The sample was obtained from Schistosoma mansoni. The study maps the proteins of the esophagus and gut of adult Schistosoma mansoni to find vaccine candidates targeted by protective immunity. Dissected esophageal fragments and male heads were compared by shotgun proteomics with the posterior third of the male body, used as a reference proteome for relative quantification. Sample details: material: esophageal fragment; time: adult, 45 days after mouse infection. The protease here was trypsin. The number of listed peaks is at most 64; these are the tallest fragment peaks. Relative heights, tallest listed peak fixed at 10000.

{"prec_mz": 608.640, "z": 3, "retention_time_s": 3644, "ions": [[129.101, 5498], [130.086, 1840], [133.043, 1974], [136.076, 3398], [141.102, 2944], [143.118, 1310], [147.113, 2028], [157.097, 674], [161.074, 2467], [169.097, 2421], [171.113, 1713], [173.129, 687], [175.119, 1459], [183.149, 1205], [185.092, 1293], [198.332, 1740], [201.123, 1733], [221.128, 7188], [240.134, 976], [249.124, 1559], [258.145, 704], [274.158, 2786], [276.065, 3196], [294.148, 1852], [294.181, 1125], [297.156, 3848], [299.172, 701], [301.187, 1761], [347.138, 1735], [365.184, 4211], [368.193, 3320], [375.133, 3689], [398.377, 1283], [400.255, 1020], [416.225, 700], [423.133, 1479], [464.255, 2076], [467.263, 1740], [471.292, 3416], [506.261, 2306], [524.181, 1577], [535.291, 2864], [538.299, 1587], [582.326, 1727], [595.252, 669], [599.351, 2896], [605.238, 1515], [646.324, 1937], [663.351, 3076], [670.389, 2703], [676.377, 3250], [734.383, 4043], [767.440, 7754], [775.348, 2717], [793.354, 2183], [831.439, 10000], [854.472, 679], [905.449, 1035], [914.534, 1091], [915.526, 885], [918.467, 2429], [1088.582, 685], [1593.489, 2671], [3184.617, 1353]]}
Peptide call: TFC(+57.02)DVLGLSPAQAVAM(+15.99)K (99%)
Mods: carbamidomethylation on C3 and oxidation on M16; Chemical formula: C79H130N20O25S2; Calculated monoisotopic mass: 1822.8957 Da; Share of listed intensity explained: 68%; Bond coverage: 13 of 16; From protein: Sm 20.8 (Sm 20.8, P91804); Protein positions: 57-73; Residues whose order the peaks leave open: T1-F2, C3-D4, V5-L6
Fragment ions:
147.113  y1
294.148  y2
365.184  y3
464.255  y4
535.291  y5
663.351  y6
734.383  y7
831.439  y8
416.225  y8^2+
918.467  y9
1088.582  y11
249.124  b2
524.181  b4
793.354  b7
129.101  y1-18
130.086  y1-17
301.187  y3-64
400.255  y4-64
471.292  y5-64
599.351  y6-64
646.324  y6-17
670.389  y7-64
767.440  y8-64
854.472  y9-64
605.238  b5-18
775.348  b7-18
221.128  a2
240.134  internal GLS-18
258.145  internal GLS
297.156  internal PAQ
299.172  internal QAV
368.193  internal PAQA
375.133  internal C(+57.02)DV
423.133  internal FC(+57.02)D
467.263  internal PAQAV
538.299  internal PAQAVA
133.043  imm(C(cam))